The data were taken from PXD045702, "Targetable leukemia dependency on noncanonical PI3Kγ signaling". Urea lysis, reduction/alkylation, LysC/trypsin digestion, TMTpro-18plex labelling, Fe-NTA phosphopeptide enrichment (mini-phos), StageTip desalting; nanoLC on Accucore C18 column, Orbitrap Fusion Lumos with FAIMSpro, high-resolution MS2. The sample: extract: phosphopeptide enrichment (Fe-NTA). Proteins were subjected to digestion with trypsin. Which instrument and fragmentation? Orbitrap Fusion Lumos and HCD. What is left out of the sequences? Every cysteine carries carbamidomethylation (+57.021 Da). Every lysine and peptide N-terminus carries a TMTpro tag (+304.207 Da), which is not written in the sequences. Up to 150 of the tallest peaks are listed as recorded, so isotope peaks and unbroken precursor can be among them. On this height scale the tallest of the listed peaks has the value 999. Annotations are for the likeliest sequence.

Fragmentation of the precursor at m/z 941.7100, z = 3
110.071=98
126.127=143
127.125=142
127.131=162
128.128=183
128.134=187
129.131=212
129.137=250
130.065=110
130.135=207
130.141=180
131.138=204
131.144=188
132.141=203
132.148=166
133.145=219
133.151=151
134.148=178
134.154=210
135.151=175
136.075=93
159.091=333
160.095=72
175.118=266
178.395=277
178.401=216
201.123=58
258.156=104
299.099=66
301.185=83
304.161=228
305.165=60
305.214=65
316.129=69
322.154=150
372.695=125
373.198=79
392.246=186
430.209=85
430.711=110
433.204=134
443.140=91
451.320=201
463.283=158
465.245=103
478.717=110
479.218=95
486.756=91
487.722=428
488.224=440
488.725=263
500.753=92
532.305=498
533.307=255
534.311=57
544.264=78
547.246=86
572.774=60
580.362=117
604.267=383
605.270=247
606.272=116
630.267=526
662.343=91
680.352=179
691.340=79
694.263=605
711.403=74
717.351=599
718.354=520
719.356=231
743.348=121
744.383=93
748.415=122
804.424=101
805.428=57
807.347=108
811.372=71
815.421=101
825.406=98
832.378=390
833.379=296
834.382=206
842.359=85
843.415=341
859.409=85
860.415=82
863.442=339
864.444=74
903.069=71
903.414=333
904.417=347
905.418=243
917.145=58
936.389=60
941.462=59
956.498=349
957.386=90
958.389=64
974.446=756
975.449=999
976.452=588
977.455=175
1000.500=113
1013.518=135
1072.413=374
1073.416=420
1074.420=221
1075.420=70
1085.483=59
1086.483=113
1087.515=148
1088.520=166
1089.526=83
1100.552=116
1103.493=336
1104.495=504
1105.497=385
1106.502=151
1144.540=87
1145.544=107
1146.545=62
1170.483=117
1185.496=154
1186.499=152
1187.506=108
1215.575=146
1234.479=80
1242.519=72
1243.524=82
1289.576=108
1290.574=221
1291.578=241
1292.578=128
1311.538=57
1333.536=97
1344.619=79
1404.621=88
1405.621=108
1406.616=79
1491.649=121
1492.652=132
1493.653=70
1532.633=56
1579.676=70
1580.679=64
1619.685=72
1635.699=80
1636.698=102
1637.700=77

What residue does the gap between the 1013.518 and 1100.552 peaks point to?
Peak-to-peak difference 87.034; matches serine (S), residue mass 87.032.

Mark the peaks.
- y1+, 175.12
- y2+, 322.15
- y5+, 694.26
- y6+, 807.35
- y7+, 936.39
- b1+, 392.25
- b4+, 680.35
- b5+, 843.42
- b6+, 956.50
- b7+, 1013.52
- b8+, 1100.55
- b9+, 1215.58
- b10+, 1344.62
- b11+, 1491.65
- y2-CH4SO+, 258.16
- y5-CH4SO+, 630.27
- y6-CH4SO+, 743.35
- y11-H3PO4+, 1234.48
- b4-H2O+, 662.34
- b5-H2O+, 825.41
- a5+, 815.42
- Y immonium, 136.08
- whole tag, 305.21
- reporter, 126.13
- reporter, 127.13
- reporter, 127.13
- reporter, 128.13
- reporter, 128.13
- reporter, 129.13
- reporter, 129.14
- reporter, 130.14
- reporter, 130.14
- reporter, 131.14
- reporter, 131.14
- reporter, 132.14
- reporter, 132.15
- reporter, 133.15
- reporter, 133.15
- reporter, 134.15
- reporter, 134.15
- reporter, 135.15
- b11+ iso1, 1492.65
- b11+ iso2, 1493.65

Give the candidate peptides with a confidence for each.
1) SNSSYLGSDEM(ox)GS(ph)GDELPCDM(ox)R 99%